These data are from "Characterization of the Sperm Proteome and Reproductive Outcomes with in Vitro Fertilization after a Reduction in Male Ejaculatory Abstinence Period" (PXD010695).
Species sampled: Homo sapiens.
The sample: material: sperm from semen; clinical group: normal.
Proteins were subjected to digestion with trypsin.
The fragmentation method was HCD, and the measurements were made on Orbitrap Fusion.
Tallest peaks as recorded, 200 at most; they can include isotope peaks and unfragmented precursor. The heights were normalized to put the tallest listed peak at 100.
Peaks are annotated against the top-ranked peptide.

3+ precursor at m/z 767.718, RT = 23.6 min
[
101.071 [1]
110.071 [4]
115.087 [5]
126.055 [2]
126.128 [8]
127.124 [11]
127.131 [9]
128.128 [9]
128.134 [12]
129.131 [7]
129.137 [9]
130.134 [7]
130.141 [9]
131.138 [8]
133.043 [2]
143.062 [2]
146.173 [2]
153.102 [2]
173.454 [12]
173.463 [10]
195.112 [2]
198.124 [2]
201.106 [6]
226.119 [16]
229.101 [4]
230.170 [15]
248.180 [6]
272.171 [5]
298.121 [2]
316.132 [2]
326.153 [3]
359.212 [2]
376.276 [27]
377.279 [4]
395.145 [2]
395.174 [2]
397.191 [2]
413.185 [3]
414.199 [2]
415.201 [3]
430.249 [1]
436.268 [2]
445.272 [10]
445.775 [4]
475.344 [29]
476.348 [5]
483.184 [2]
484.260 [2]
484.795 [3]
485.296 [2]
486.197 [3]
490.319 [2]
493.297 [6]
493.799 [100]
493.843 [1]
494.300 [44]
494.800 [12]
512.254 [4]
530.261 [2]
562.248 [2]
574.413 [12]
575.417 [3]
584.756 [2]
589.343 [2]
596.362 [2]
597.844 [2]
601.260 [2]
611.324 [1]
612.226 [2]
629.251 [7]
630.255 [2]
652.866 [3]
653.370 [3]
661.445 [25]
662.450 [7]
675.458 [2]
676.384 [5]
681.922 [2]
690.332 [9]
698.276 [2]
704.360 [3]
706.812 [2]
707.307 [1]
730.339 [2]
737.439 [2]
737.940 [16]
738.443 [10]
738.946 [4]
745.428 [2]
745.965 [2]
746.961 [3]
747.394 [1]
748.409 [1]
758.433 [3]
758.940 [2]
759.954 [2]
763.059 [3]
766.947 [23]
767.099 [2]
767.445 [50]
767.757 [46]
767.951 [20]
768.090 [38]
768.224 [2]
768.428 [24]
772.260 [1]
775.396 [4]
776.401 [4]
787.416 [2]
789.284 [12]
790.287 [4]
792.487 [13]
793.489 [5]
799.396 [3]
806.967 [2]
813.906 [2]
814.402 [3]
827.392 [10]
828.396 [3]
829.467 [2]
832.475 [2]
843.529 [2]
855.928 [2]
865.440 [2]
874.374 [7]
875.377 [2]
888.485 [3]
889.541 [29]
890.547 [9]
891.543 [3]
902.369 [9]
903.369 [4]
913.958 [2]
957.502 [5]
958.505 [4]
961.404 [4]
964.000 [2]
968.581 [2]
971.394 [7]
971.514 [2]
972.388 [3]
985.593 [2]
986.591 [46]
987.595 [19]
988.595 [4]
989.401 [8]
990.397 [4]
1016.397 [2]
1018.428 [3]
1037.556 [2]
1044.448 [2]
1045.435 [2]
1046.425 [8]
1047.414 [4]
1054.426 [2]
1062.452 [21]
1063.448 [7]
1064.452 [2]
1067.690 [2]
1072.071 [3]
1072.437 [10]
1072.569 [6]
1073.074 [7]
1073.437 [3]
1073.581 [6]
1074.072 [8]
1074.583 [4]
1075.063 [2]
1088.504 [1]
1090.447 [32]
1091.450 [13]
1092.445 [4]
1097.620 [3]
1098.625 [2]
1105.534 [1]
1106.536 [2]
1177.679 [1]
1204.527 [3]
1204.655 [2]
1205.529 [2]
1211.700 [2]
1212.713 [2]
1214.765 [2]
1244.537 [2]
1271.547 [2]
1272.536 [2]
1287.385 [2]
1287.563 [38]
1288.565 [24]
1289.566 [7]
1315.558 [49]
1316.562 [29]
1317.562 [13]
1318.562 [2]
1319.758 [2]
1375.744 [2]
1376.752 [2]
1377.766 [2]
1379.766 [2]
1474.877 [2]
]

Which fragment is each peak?
m/z 376.28: y_1
m/z 475.34: y_2
m/z 574.41: y_3
m/z 661.45: y_4
m/z 792.49: y_5
m/z 889.54: y_6
m/z 445.27: y_6^2
m/z 986.59: y_7
m/z 493.80: y_7^2
m/z 1211.70: y_9
m/z 629.25: b_5
m/z 789.28: b_6
m/z 395.15: b_6^2
m/z 902.37: b_7
m/z 989.40: b_8
m/z 1090.45: b_9
m/z 1315.56: b_11
m/z 706.81: b_12^2
m/z 436.27: y_6-H2O^2
m/z 968.58: y_7-H2O
m/z 484.80: y_7-H2O^2
m/z 1097.62: y_8-NH3
m/z 597.84: y_9-NH3^2
m/z 483.18: b_4-NH3
m/z 612.23: b_5-NH3
m/z 772.26: b_6-NH3
m/z 971.39: b_8-H2O
m/z 486.20: b_8-H2O^2
m/z 1072.44: b_9-H2O
m/z 601.26: a_5
m/z 874.37: a_7
m/z 961.40: a_8
m/z 1062.45: a_9
m/z 1287.56: a_11
m/z 195.11: internal PP
m/z 198.12: internal PQ-CO
m/z 201.11: internal PM-CO
m/z 226.12: internal PQ
m/z 229.10: internal PM
m/z 298.12: internal PMS-H2O
m/z 316.13: internal PMS
m/z 326.15: internal PPM
m/z 413.19: internal PPMS
m/z 414.20: internal STPQ
m/z 415.20: internal PMSV
m/z 512.25: internal PPMSV
m/z 611.32: internal PPMSVV
m/z 101.07: imm(Q)
m/z 133.04: imm(C(cam))
m/z 230.17: whole tag
m/z 126.13: tag reporter
m/z 127.12: tag reporter
m/z 127.13: tag reporter
m/z 128.13: tag reporter
m/z 128.13: tag reporter
m/z 129.13: tag reporter
m/z 129.14: tag reporter
m/z 130.13: tag reporter
m/z 130.14: tag reporter
m/z 131.14: tag reporter
m/z 377.28: y_1 13C
m/z 445.78: y_6^2 13C
m/z 476.35: y_2 13C
m/z 485.30: y_7-H2O^2 13C
m/z 494.30: y_7^2 13C
m/z 494.80: y_7^2 13C2
m/z 575.42: y_3 13C
m/z 630.26: b_5 13C
m/z 662.45: y_4 13C
m/z 790.29: b_6 13C
m/z 793.49: y_5 13C
m/z 875.38: a_7 13C
m/z 890.55: y_6 13C
m/z 891.54: y_6 13C2
m/z 903.37: b_7 13C
m/z 987.60: y_7 13C
m/z 988.60: y_7 13C2
m/z 990.40: b_8 13C
m/z 1063.45: a_9 13C
m/z 1064.45: a_9 13C2
m/z 1073.44: b_9-H2O 13C
m/z 1091.45: b_9 13C
m/z 1092.45: b_9 13C2
m/z 1098.63: y_8-NH3 13C
m/z 1212.71: y_9 13C
m/z 1288.57: a_11 13C
m/z 1289.57: a_11 13C2
m/z 1316.56: b_11 13C
m/z 1317.56: b_11 13C2
m/z 1318.56: b_11 13C3

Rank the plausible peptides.
* [Acetyl]-GDREEC[Carbamidomethyl]LSTPQPPMSVVK[TMT6plex] (0.99)

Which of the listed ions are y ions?
y1, y2, y3, y4, y5, y6, y7 and y9.